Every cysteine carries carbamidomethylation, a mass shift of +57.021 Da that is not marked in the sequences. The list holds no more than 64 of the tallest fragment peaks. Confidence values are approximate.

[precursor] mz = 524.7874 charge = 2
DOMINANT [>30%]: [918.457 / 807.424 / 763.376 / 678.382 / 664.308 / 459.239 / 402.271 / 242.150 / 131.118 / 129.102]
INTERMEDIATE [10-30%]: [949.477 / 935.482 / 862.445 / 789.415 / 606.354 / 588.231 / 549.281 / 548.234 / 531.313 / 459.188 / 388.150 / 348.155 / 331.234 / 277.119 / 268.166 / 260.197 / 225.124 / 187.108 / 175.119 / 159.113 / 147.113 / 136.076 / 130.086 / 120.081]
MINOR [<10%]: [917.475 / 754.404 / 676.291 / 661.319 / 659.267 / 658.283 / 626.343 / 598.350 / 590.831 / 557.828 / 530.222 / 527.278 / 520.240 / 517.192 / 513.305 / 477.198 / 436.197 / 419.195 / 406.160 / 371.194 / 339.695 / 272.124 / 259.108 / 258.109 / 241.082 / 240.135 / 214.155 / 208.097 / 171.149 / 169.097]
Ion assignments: 147.113 y1 +K; 260.197 y2 +L; 331.234 y3 +A; 402.271 y4 +A; 531.313 y5 +E; 678.382 y6 +F; 339.695 y6 2+; 807.424 y7 +E; 935.482 y8 +Q; 242.150 b2 +IQ; 371.194 b3 +E; 129.102 y1-H2O; 130.086 y1-NH3; 513.305 y5-H2O; 789.415 y7-H2O; 917.475 y8-H2O; 918.457 y8-NH3; 459.239 y8-H2O 2+; 225.124 b2-NH3; 214.155 a2; 258.109 internal-QE; 259.108 internal-EF-H2O; 272.124 internal-EAA; 277.119 internal-EF; 348.155 internal-FEA; 388.150 internal-EFE-H2O; 406.160 internal-EFE; 419.195 internal-FEAA; 477.198 internal-EFEA; 120.081 F immonium
Potential peptides: {"IQEFEAALK": 0.50, "LQEFEAAIK": 0.50}
Observed mass: 1047.560 Da

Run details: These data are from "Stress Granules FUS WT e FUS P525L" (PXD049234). The sample was obtained from Homo sapiens. Experimental condition: material: stress granule immunoprecipitate; genotype: FUS wild type; treatment: anti-GFP pull-down (GFP-G3BP1); stress: sodium arsenite 0.5 mM. Peptides were generated by digestion with trypsin. Fragmentation was carried out by HCD, with Orbitrap Exploris 480 as the instrument.